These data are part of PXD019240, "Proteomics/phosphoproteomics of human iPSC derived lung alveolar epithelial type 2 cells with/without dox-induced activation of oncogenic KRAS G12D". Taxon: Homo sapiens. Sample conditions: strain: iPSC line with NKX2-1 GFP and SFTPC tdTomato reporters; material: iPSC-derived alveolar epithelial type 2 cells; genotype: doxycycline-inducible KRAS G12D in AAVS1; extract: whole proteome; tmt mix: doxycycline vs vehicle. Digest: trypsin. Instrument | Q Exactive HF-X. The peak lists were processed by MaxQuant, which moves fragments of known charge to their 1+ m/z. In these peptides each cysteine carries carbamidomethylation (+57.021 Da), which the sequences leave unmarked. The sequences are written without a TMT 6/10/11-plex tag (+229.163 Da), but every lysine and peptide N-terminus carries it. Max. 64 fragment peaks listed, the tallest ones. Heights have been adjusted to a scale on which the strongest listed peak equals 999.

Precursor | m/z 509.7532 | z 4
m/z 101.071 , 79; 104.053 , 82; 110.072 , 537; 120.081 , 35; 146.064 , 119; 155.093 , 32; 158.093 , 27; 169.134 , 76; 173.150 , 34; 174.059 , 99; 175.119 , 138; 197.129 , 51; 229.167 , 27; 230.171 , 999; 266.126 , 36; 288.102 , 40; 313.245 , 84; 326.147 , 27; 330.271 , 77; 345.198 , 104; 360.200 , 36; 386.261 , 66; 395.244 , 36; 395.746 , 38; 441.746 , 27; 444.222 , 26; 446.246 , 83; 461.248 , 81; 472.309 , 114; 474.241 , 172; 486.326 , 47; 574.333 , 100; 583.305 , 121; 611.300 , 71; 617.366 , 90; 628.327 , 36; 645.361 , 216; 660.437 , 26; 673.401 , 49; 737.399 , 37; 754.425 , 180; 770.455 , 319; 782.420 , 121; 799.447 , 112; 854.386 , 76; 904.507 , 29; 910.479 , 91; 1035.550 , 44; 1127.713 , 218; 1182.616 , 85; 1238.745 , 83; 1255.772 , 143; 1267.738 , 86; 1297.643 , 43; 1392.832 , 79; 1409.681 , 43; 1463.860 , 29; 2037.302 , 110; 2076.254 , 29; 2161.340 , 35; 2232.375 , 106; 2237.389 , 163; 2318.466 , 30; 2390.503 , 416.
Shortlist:
1) DEHQDFMDEQKR (99%)
Modified residues: only the fixed ones; Elemental formula: C80[13C]8H136N22[15N]2O29S; Theoretical neutral mass: 2034.9835 Da; Explained intensity: 41%; Bond coverage: 10 of 11; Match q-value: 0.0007; Protein: Small ribosomal subunit protein mS33 (MRPS33, Q9Y291); Location: 73-84; Organism: Homo sapiens; Neutral mass: 2034.984 Da
Peak annotations: {"101.071": "Q immonium", "104.053": "M immonium", "110.072": "H immonium", "120.081": "F immonium", "158.093": "y1-NH3", "175.119": "y1", "230.171": "cleaved tag", "345.198": "b1", "395.244": "y4++", "446.246": "a2", "474.241": "b2", "583.305": "a3", "611.300": "b3", "660.437": "y3", "854.386": "b5", "904.507": "y5", "1035.550": "y6", "1182.616": "y7", "1297.643": "y8"}